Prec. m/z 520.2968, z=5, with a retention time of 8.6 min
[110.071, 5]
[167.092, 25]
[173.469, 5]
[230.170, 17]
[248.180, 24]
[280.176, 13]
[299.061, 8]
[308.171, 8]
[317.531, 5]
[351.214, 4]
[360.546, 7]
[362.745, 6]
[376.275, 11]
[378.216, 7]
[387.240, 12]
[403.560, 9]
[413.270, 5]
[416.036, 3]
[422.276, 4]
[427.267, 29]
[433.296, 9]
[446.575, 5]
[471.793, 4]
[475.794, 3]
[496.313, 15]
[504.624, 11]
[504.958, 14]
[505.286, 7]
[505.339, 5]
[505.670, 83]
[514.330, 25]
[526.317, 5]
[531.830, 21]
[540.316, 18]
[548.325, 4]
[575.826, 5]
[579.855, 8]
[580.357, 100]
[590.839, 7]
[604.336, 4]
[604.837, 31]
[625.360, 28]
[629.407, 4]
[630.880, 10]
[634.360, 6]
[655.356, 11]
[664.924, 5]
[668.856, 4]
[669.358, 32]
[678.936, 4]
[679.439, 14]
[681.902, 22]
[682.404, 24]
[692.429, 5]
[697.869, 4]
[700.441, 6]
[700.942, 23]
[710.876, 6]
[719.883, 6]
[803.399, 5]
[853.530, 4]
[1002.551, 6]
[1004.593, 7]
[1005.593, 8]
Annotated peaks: 110.071 H immonium, 230.170 whole tag, 317.531 b4+++, 360.546 b5+++, 362.745 b2++, 376.275 y1+, 387.240 y6+++, 403.560 b6+++, 427.267 b3++, 446.575 b7+++, 475.794 b4++, 496.313 y4++, 531.830 y5++, 540.316 b5++, 580.357 y6++, 604.837 b6++, 630.880 y7++, 634.360 y3+, 669.358 b7++, 710.876 b8-H2O++, 719.883 b8++, 853.530 b3+
Peptide call: [TMT6plex]-K[TMT6plex]HEPEEETPAK[TMT6plex]EEK[TMT6plex] (firm)
Share of listed intensity explained: 43%
Cleavages seen: 11 of 13
Source protein: Nucleolar protein 58 (CTHT_0006520, G0RYF6)
Protein's organism: Chaetomium thermophilum
Measured neutral mass: 2596.448 Da

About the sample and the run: Sample origin: Thermochaetoides thermophila. Conditions of this sample: strain: CGMCC 3.17990; material: mycelium; medium: CCM medium; time: 3 days growth; temperature: 30, 50 and 55 °C mixed in one TMT set; fraction: 3. The digestion used trypsin. Peptides were fragmented with HCD and the spectra were recorded on Q Exactive Plus.